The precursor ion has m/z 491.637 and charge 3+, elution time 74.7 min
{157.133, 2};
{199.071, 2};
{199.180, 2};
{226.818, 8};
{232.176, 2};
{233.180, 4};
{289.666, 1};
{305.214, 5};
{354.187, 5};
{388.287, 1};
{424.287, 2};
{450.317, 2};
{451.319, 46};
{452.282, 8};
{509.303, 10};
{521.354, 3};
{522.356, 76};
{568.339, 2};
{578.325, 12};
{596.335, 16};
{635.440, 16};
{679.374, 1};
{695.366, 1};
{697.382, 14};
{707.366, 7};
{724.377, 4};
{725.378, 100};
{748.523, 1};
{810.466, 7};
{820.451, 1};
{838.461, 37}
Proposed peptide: (+304.21)-FGSELLAK(+304.21)
Certainty: 0.99
PTMs: a TMTpro tag on the N-terminus and a TMTpro tag on K8 | Molecular formula: C56[13C]14H115N11[15N]4O18 | Monoisotopic mass: 1471.8896 Da | Matched intensity: 90% | Bonds covered: 7 of 7 | Neutral mass: 1471.889 Da
Assignments:
- intact tag, 305.21
- a1, 424.29
- y1, 451.32
- b1, 452.28
- b2, 509.30
- y2, 522.36
- a3, 568.34
- b3-H2O, 578.33
- b3, 596.34
- y3, 635.44
- a4, 697.38
- b4-H2O, 707.37
- b4, 725.38
- y4, 748.52
- a5, 810.47
- b5-H2O, 820.45
- b5, 838.46

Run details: The digestion used trypsin. For these measurements the instrument was Orbitrap Fusion Lumos.